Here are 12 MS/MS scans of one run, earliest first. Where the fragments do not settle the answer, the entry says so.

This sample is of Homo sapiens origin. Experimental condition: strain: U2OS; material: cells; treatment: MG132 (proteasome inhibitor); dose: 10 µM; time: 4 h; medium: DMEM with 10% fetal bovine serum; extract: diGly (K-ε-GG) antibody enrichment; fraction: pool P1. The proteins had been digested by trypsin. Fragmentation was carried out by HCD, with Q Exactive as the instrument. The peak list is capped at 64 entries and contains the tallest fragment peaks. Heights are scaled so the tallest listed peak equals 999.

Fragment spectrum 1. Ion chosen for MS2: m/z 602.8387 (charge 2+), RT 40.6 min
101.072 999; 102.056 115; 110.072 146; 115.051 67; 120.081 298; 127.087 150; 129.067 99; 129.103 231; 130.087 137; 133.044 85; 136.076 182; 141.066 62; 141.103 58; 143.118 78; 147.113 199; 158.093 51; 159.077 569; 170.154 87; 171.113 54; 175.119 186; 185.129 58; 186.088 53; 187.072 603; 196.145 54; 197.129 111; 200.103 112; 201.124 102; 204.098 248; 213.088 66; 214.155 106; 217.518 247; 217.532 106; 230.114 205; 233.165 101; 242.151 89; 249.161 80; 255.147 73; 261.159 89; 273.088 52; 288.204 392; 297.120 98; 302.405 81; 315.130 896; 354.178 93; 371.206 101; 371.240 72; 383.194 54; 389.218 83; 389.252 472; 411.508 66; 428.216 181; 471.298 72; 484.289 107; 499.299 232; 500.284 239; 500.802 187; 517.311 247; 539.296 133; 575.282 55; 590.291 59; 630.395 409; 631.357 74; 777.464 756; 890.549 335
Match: DAQIFIQK[+114.0429]K, 50%; DAQLFIQK[+114.0429]K, 50%
The I/L forms fit the peaks equally well.
Assigned peaks, taking the likeliest candidate: imm. Q (101.072); imm. F (120.081); y1-H2O (129.103); y1-NH3 (130.087); y1 (147.113); a2 (159.077); b2 (187.072); AQ internal (200.103); QI-CO internal (214.155); IF-CO internal (233.165); QI internal (242.151); IF internal (261.159); b3-H2O (297.120); b3 (315.130); QK[+114.0429] internal (371.206); y2-H2O (371.240); QIF internal (389.218); y2 (389.252); b4 (428.216); IQK[+114.0429] internal (484.289); y3-H2O (499.299); y3-NH3 (500.284); y3 (517.311); b5 (575.282); y4 (630.395); FIQK[+114.0429] internal (631.357); y5 (777.464); y6 (890.549)

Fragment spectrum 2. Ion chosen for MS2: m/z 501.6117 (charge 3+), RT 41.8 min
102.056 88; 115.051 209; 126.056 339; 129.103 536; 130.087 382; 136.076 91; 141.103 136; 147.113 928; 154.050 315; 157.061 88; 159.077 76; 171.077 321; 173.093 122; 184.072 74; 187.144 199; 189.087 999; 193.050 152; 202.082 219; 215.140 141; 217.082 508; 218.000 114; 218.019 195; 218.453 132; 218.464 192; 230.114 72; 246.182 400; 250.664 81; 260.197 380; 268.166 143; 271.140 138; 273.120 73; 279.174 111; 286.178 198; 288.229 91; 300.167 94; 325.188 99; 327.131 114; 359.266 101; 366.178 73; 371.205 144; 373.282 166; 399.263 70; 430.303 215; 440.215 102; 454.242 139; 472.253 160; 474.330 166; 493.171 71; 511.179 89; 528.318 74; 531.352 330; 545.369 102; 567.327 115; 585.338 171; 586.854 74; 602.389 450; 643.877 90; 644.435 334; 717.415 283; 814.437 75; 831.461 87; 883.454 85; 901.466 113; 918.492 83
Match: GK[+114.0429]ATISNDGATILK, 99%
Chemical formula: C63H111N19O23
Theoretical neutral mass: 1501.8100 Da
Share of listed intensity explained: 43%
Backbone bonds with an ion: 12 of 13
Organism: Homo sapiens
Residues whose order the peaks leave open: G1-K2
Assigned peaks: y1-H2O (129.103); y1-NH3 (130.087); y1 (147.113); y3 2+ (187.144); GAT internal (230.114); y2 (260.197); ATI-H2O internal (268.166); ATI internal (286.178); b2 (300.167); b3 (371.205); y3 (373.282); ATIL internal (399.263); b4-H2O (454.242); b4 (472.253); y4 (474.330); K[+114.0429]ATI internal (528.318); y5 (545.369); b5-H2O (567.327); b5 (585.338); y6 (602.389); y7 (717.415); y8-NH3 (814.437); y8 (831.461); y9-NH3 (901.466); y9 (918.492)

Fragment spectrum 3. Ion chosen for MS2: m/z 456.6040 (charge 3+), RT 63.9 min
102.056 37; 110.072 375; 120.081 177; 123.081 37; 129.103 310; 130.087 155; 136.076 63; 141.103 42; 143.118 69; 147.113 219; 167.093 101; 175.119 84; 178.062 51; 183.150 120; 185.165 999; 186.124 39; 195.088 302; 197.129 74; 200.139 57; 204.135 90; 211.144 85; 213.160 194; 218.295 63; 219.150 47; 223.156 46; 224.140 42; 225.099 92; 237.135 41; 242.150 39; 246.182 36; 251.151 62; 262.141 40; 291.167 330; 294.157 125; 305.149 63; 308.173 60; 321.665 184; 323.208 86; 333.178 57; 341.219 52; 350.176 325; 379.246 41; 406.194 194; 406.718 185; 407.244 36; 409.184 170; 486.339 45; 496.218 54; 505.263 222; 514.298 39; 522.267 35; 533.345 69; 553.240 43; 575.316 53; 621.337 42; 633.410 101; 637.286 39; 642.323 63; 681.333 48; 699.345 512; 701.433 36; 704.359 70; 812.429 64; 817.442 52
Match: QIVPLLEK[+114.0429]ADK, 90%
Chemical formula: C61H106N16O19
Theoretical neutral mass: 1366.7820 Da
Share of listed intensity explained: 19%
Backbone bonds with an ion: 8 of 10
Organism: Homo sapiens
Residues whose order the peaks leave open: Q1-I2, P4-L5
Assigned peaks: imm. E (102.056); y1-H2O (129.103); y1-NH3 (130.087); y1 (147.113); y3 2+ (167.093); b2-H2O (224.140); b2 (242.150); y2 (262.141); b3-H2O (323.208); y3 (333.178); b3 (341.219); y8 2+ (514.298); b5-H2O (533.345); y4 (575.316); y5 (704.359); y6 (817.442)

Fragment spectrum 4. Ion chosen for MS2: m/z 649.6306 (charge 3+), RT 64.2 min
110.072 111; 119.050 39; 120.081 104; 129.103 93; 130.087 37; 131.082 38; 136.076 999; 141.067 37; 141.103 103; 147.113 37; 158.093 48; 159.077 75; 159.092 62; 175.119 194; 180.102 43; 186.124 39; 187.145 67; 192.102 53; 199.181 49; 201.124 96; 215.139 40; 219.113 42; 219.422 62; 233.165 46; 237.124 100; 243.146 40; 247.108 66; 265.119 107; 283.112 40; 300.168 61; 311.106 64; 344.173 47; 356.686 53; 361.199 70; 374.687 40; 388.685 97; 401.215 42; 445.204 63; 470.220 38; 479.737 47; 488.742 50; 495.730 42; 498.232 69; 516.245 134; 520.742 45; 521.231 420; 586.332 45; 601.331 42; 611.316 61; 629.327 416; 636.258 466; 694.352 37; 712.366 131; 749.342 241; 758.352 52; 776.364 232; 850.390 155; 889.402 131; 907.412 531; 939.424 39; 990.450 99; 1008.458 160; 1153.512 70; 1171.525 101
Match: K[+114.0429]GTDIM[+15.9949]YTGTLDC[+57.0215]WR, 99%
Chemical formula: C82H127N23O28S2
Theoretical neutral mass: 1945.8662 Da
Share of listed intensity explained: 83%
Backbone bonds with an ion: 13 of 14
Organism: Homo sapiens
Residues whose order the peaks leave open: K1-G2
Assigned peaks: GT-CO internal (131.082); imm. Y (136.076); GT-H2O internal (141.067); y1-NH3 (158.093); GT internal (159.077); imm. W (159.092); y1 (175.119); TL-CO internal (187.145); TL internal (215.139); YT-CO internal (237.124); YT-H2O internal (247.108); YT internal (265.119); M[+15.9949]Y-CO internal (283.112); b2 (300.168); M[+15.9949]Y internal (311.106); y2-NH3 (344.173); y2 (361.199); b6 2+ (388.685); b3 (401.215); y7-H2O 2+ (445.204); b7 2+ (470.220); y8-H2O 2+ (495.730); b4-H2O (498.232); b4 (516.245); b8 2+ (520.742); y3 (521.231); a5 (601.331); b5-H2O (611.316); b5 (629.327); y4 (636.258); b6-CH4SO (712.366); y5 (749.342); b6-H2O (758.352); b6 (776.364); y6 (850.390); y7-H2O (889.402); y7 (907.412); b7 (939.424); y8-H2O (990.450); y8 (1008.458); y9-H2O (1153.512); y9 (1171.525)

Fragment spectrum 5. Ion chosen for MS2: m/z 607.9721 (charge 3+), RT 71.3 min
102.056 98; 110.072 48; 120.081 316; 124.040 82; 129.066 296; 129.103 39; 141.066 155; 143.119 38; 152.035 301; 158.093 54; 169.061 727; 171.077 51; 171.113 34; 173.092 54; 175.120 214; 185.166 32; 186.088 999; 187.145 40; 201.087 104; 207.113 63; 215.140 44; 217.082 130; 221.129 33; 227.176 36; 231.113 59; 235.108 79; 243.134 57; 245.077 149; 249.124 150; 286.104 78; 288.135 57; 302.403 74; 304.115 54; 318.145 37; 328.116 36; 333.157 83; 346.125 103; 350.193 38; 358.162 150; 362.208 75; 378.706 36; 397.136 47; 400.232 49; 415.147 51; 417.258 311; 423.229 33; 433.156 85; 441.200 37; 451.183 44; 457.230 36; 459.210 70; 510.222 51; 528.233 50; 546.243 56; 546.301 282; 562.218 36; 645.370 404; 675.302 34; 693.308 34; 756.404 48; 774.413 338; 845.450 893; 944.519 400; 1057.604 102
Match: GQFSTDELVAEVEK[+114.0429]R, 99%
Chemical formula: C77H124N22O29
Theoretical neutral mass: 1820.8905 Da
Share of listed intensity explained: 77%
Backbone bonds with an ion: 10 of 14
Residues whose order the peaks leave open: G1-Q2, S4-E7
Assigned peaks: imm. E (102.056); imm. F (120.081); VA-CO internal (143.119); a2 (158.093); b2-NH3 (169.061); VA internal (171.113); AE-CO internal (173.092); y1 (175.120); b2 (186.088); AE internal (201.087); FS-CO internal (207.113); EL-CO internal (215.140); TD internal (217.082); FS internal (235.108); EL internal (243.134); DE internal (245.077); STD-H2O internal (286.104); STD internal (304.115); TDE-H2O internal (328.116); b3 (333.157); TDE internal (346.125); DEL internal (358.162); y5-H2O 2+ (378.706); y2-NH3 (400.232); y2 (417.258); y6 2+ (423.229); STDE internal (433.156); FSTD internal (451.183); DELV internal (457.230); TDEL internal (459.210); y3 (546.301); y4 (645.370); y5-H2O (756.404); y5 (774.413); y6 (845.450); y7 (944.519); y8 (1057.604)

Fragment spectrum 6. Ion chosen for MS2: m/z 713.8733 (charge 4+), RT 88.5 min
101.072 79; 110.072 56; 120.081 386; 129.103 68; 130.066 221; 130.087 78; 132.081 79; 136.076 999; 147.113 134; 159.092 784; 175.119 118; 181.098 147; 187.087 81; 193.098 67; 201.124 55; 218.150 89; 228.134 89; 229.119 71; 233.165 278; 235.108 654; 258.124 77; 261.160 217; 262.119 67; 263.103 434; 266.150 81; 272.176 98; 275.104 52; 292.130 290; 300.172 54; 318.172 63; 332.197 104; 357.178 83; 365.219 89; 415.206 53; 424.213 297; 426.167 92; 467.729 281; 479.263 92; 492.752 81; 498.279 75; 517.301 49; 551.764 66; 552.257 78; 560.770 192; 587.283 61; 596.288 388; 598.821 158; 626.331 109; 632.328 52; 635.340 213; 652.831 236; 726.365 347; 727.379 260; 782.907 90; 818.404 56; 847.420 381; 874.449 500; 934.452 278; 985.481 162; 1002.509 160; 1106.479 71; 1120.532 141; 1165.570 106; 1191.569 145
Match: INELTGIK[+114.0429]ESDTGLAPPALWDLAADK, 90%
Chemical formula: C126H202N32O43
Theoretical neutral mass: 2851.4604 Da
Share of listed intensity explained: 13%
Backbone bonds with an ion: 7 of 25
Organism: Homo sapiens
Residues whose order the peaks leave open: I1-N2, L4-A15, P16-L19, L22-D25
Assigned peaks: y1-H2O (129.103); y1-NH3 (130.087); y1 (147.113); imm. W (159.092); b2 (228.134); b3 (357.178); y5 (517.301); y11 2+ (598.821); y6 (632.328); y7 (818.404)
Likely interfering peptide: LDSQNAQGYEWIFIAWSPDHSHVR, 4+, precursor 714.84. Ions: y1 (175.119); b2 (229.119); y4 (498.279); y5 (635.340); y7 (847.420); y8 (934.452); b10 (1106.479); y9 (1120.532); y10 (1191.569)

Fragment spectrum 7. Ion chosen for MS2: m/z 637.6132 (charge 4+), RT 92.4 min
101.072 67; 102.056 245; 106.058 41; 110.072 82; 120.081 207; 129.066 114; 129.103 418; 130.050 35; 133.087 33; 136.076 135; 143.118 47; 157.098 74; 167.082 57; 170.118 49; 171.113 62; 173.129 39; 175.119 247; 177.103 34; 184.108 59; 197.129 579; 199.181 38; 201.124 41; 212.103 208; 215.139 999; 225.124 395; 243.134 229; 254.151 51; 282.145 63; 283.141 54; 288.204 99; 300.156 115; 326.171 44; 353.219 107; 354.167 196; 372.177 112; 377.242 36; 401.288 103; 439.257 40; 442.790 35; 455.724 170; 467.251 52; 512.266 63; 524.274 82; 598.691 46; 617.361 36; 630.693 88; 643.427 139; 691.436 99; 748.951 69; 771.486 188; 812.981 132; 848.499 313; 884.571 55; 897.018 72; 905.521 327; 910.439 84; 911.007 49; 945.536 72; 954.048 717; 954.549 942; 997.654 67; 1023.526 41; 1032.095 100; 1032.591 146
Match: EIEIGVPNAQDRLDILQK[+114.0429]LLR, 99%
Chemical formula: C111H191N33O35
Theoretical neutral mass: 2546.4180 Da
Share of listed intensity explained: 82%
Backbone bonds with an ion: 16 of 20
Organism: Homo sapiens
Residues whose order the peaks leave open: E1-I2, G5-V6, R12-D14
Assigned peaks: imm. Q (101.072); a1 (102.056); GV-CO internal (129.103); IG-CO internal (143.118); GV internal (157.098); IG internal (171.113); y1 (175.119); PN-CO internal (184.108); VP internal (197.129); PN internal (212.103); a2 (215.139); b2-H2O (225.124); b2 (243.134); GVP internal (254.151); EIG-H2O internal (282.145); PNA internal (283.141); y2 (288.204); EIG internal (300.156); b3-H2O (354.167); b3 (372.177); y3 (401.288); y6 2+ (442.790); b4-H2O (467.251); b5-H2O (524.274); y4 (643.427); y10 2+ (691.436); y11 2+ (748.951); y5 (771.486); y12 2+ (812.981); y13 2+ (848.499); y6 (884.571); y14 2+ (905.521); y15-NH3 2+ (945.536); y15 2+ (954.048); y15 2+ 13C (954.549); y7 (997.654); y17 2+ (1032.095); y17 2+ 13C (1032.591)

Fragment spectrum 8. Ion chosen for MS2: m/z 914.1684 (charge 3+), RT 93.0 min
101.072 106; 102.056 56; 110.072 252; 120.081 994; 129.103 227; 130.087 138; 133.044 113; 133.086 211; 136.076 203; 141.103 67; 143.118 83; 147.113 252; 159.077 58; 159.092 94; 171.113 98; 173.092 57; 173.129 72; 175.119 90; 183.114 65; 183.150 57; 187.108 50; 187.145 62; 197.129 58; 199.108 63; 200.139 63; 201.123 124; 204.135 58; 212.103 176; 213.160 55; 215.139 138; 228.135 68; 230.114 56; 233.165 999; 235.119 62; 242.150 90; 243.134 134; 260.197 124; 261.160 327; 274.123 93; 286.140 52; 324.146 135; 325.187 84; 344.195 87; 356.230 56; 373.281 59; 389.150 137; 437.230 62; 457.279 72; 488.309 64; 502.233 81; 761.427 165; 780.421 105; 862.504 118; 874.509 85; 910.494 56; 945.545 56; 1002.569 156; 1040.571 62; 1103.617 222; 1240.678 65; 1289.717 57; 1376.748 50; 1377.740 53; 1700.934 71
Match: FITK[+114.0429]IWHPNISSVTGAIC[+57.0215]LDILK, 99%
Chemical formula: C126H202N32O34S
Theoretical neutral mass: 2739.4782 Da
Share of listed intensity explained: 81%
Backbone bonds with an ion: 13 of 22
Organism: Homo sapiens
Residues whose order the peaks leave open: F1-I2, T3-H7, P8-I10, S12-V13, C18-L19
Assigned peaks: imm. H (110.072); imm. F (120.081); y1-H2O (129.103); y1-NH3 (130.087); imm. C(cam) (133.044); y1 (147.113); TG internal (159.077); imm. W (159.092); IS-CO internal (173.129); IS-H2O internal (183.114); SV internal (187.108); y3 2+ (187.145); IT-H2O internal (197.129); NI-CO internal (200.139); IS internal (201.123); PN internal (212.103); IT internal (215.139); NI internal (228.135); TGA internal (230.114); a2 (233.165); HP internal (235.119); GAI internal (242.150); y2 (260.197); b2 (261.160); IC[+57.0215] internal (274.123); WH internal (324.146); PNI internal (325.187); b3-H2O (344.195); K[+114.0429]I internal (356.230); y3 (373.281); C[+57.0215]LD internal (389.150); IWH internal (437.230); ITK[+114.0429] internal (457.279); y4 (488.309); IC[+57.0215]LD internal (502.233); y6 (761.427); y7 (874.509); y17-H2O 2+ (910.494); y8 (945.545); y9 (1002.569); b7 (1040.571); y10 (1103.617); y21 2+ (1240.678); y12 (1289.717); y13 (1376.748); y13 13C (1377.740); y16 (1700.934)

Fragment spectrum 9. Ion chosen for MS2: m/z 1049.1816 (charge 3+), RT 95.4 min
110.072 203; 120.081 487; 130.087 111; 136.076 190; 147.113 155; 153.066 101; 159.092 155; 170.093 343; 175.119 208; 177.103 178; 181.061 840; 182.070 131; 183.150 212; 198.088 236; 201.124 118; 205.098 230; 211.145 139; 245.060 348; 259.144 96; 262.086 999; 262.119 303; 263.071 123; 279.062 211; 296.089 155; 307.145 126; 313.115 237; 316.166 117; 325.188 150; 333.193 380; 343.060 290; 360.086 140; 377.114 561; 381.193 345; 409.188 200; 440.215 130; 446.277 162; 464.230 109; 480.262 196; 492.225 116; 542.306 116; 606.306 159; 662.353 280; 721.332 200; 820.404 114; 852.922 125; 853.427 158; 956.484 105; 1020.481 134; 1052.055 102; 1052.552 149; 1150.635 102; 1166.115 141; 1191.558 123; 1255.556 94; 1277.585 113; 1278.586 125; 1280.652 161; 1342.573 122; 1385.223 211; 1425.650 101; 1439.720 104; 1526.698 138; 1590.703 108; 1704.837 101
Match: NM[+15.9949]DPLNDNIATLLHQSSDK[+114.0429]FVSELWK, 90%
Chemical formula: C137H213N37O46S
Theoretical neutral mass: 3144.5186 Da
Share of listed intensity explained: 46%
Backbone bonds with an ion: 10 of 25
Organism: Homo sapiens
Residues whose order the peaks leave open: N1-M2, P4-I9, A10-L13, H14-Q15, S16-D18, K19-V21, S22-E23
Assigned peaks: imm. H (110.072); imm. F (120.081); y1-NH3 (130.087); y1 (147.113); imm. W (159.092); b2-CH4SO (198.088); b2-NH3 (245.060); b2 (262.086); b3-CH4SO (313.115); y2-NH3 (316.166); PLN internal (325.188); y2 (333.193); b3-NH3 (360.086); b3 (377.114); DPLN internal (440.215); y3 (446.277); y5 (662.353); y13 2+ (852.922); y13 2+ 13C (853.427); y17 2+ (1052.055); y17 2+ 13C (1052.552); y8 (1150.635); y23 2+ (1385.223); y11 (1439.720); y13 (1704.837)

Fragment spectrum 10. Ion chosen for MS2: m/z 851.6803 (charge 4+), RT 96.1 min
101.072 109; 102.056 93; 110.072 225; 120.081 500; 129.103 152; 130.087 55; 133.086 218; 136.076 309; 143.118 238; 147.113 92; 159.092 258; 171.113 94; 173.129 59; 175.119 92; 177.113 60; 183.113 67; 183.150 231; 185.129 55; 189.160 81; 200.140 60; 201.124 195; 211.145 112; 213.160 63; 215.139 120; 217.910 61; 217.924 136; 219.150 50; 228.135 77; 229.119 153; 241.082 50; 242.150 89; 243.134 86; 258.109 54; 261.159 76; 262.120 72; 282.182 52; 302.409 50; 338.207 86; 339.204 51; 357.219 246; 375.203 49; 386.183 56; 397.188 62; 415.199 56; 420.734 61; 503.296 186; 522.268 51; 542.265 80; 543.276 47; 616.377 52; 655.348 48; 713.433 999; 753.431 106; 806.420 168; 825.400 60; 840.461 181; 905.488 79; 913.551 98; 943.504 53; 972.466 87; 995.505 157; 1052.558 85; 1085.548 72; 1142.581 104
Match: ELLM[+15.9949]GIFEM[+15.9949]GWEK[+114.0429]PSPIQEESIPIALSGR, 60%
Assigned peaks: imm. Q (101.072); a1 (102.056); imm. F (120.081); imm. W (159.092); y1 (175.119); a2 (215.139); b2 (243.134); PIA internal (282.182); b3-H2O (338.207); PIQ internal (339.204); y7 2+ (357.219); y5 (503.296); b5-H2O (542.265); y6 (616.377); b6-H2O (655.348); y7 (713.433); y9 (913.551)

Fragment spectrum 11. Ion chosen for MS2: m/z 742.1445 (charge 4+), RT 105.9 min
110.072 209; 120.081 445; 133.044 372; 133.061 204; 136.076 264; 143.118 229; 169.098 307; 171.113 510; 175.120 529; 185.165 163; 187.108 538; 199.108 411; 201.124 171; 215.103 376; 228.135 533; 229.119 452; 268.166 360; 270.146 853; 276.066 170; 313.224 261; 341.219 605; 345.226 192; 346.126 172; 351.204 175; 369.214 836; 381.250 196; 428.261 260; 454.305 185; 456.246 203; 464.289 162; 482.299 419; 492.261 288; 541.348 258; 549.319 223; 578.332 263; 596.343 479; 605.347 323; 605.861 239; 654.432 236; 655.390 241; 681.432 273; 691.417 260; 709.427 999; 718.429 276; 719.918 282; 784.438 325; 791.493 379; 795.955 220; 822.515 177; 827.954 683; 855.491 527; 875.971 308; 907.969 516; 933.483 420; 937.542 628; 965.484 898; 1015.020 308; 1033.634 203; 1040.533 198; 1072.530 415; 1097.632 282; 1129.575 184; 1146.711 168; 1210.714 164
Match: TPAVIGGLLDVDC[+57.0215]SEEVIK[+114.0429]HLIM[+15.9949]AVR, 99%
Chemical formula: C128H217N35O41S2
Theoretical neutral mass: 2964.5413 Da
Share of listed intensity explained: 91%
Backbone bonds with an ion: 22 of 25
Organism: Homo sapiens
Residues whose order the peaks leave open: T1-P2, A24-V25
Assigned peaks: imm. H (110.072); imm. C(cam) (133.044); PA internal (169.098); a2 (171.113); y1 (175.120); DV-CO internal (187.108); b2 (199.108); LD-CO internal (201.124); DV internal (215.103); IGG internal (228.135); LD internal (229.119); PAV internal (268.166); b3 (270.146); DC[+57.0215] internal (276.066); a4 (341.219); y3 (345.226); SEE internal (346.126); b4-H2O (351.204); b4 (369.214); PAVI internal (381.250); y4-CH4SO (428.261); a5 (454.305); b5-H2O (464.289); b5 (482.299); y4 (492.261); y5-CH4SO (541.348); y8 2+ (549.319); b7-H2O (578.332); b7 (596.343); y5 (605.347); y9 2+ (605.861); y6-CH4SO (654.432); y10 2+ (655.390); a8 (681.432); b8-H2O (691.417); b8 (709.427); y6 (718.429); y11 2+ (719.918); y12 2+ (784.438); y7-CH4SO (791.493); y13-CH4SO 2+ (795.955); b9 (822.515); y13 2+ (827.954); y7 (855.491); y14-CH4SO 2+ (875.971); y14 2+ (907.969); y15-CH4SO 2+ (933.483); b10 (937.542); y15 2+ (965.484); y16 2+ (1015.020); y8-CH4SO (1033.634); y17-CH4SO 2+ (1040.533); y17 2+ (1072.530); y8 (1097.632); y9-CH4SO (1146.711); y9 (1210.714)

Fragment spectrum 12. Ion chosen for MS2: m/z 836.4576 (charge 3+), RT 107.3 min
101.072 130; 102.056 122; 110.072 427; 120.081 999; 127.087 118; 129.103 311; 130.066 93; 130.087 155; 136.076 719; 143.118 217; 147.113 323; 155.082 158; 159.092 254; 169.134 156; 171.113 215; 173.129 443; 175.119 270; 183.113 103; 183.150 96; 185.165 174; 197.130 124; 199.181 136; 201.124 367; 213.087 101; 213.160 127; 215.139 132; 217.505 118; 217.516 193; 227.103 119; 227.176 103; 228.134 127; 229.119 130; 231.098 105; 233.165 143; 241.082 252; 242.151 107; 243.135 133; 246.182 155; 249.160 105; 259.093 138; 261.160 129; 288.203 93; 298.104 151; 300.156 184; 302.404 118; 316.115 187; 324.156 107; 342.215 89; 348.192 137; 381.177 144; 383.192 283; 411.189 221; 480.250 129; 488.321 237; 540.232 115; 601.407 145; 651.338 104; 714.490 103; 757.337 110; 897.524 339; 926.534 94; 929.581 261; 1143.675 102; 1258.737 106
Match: EEGLEVGPPEVLDTLSQLLK[+114.0429]VK, 90%
Chemical formula: C111H187N27O38
Theoretical neutral mass: 2506.3530 Da
Share of listed intensity explained: 36%
Backbone bonds with an ion: 10 of 21
Organism: Homo sapiens
Residues whose order the peaks leave open: L4-G7, P8-L12, D13-L15, S16-Q17
Assigned peaks: imm. Q (101.072); a1 (102.056); y1-H2O (129.103); y1-NH3 (130.087); y1 (147.113); a2 (231.098); b2-H2O (241.082); y2 (246.182); b2 (259.093); b3-H2O (298.104); EGL internal (300.156); b3 (316.115); PPE internal (324.156); GPPE internal (381.177); EVGP internal (383.192); b4-H2O (411.189); y3 (488.321); b5-H2O (540.232); y4 (601.407); PPEVLD internal (651.338); y5 (714.490); y15 2+ (897.524); y7 (929.581); y10 (1258.737)